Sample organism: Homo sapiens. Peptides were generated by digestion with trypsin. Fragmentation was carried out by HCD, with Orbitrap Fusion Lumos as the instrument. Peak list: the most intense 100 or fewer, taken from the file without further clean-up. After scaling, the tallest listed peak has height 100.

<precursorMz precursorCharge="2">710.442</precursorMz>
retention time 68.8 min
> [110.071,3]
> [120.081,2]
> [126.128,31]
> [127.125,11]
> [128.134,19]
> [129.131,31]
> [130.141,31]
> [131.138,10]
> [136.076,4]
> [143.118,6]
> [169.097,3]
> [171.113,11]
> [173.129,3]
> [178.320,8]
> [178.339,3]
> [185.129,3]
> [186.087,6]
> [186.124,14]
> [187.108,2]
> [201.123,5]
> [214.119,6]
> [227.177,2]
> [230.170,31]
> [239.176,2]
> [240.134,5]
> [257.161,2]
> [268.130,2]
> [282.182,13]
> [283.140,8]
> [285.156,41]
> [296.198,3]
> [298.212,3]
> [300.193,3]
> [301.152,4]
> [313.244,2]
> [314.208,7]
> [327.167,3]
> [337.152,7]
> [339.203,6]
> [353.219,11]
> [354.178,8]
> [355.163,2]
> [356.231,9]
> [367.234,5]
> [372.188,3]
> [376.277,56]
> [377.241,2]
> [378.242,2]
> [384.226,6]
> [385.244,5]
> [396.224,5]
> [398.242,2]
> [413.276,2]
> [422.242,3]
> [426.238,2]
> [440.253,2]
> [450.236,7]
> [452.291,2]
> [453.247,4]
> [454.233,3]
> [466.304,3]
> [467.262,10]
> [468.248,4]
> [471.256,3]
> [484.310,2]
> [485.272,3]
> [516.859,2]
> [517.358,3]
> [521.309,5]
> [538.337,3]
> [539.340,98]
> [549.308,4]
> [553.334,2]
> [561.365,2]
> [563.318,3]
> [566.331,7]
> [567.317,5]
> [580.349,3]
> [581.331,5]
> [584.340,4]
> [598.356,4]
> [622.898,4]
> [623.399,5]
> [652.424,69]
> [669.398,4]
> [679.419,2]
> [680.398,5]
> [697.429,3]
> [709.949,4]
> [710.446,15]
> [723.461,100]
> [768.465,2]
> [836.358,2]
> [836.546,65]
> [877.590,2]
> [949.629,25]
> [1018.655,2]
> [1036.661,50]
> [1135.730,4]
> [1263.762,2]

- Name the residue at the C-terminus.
  K = lysine.

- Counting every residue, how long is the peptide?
  11 residues.

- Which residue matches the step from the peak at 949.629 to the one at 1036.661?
  Gap 87.032: serine (S), residue mass 87.032.

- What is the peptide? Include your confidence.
  1) VANVSLLALYK(tmt) [99%]

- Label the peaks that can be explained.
  reporter = 126.128, reporter = 127.125, reporter = 128.134, reporter = 129.131, reporter = 130.141, reporter = 131.138, Y immonium = 136.076, a2 = 143.118, int. VS-H2O = 169.097, b2 = 171.113, int. SL-CO = 173.129, int. LA = 185.129, int. AN = 186.087, int. NV-CO = 186.124, int. VS = 187.108, int. SL = 201.123, int. NV = 214.119, int. LL = 227.177, whole tag = 230.170, a3 = 257.161, b3-NH3 = 268.130, int. VSL-H2O = 282.182, int. NVS-H2O = 283.140, b3 = 285.156, int. SLL-H2O = 296.198, int. LLA = 298.212, int. VSL = 300.193, int. NVS = 301.152, int. SLL = 314.208, a4 = 356.231, int. ANVS = 372.188, y1 = 376.277, b4 = 384.226, int. SLLA = 385.244, int. VSLL = 413.276, b5-H2O = 453.247, b5-NH3 = 454.233, b5 = 471.256, y2 = 539.340, b6-H2O = 566.331, b6-NH3 = 567.317, b6 = 584.340, y3 = 652.424, b7-H2O = 679.419, b7-NH3 = 680.398, b7 = 697.429, parent^2 = 710.446, y4 = 723.461, b8 = 768.465, y5 = 836.546, y6 = 949.629, y7-H2O = 1018.655, y7 = 1036.661, y8 = 1135.730

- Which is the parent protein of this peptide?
  Small ribosomal subunit protein uS12 (RPS23, P62266), residues 125 to 135.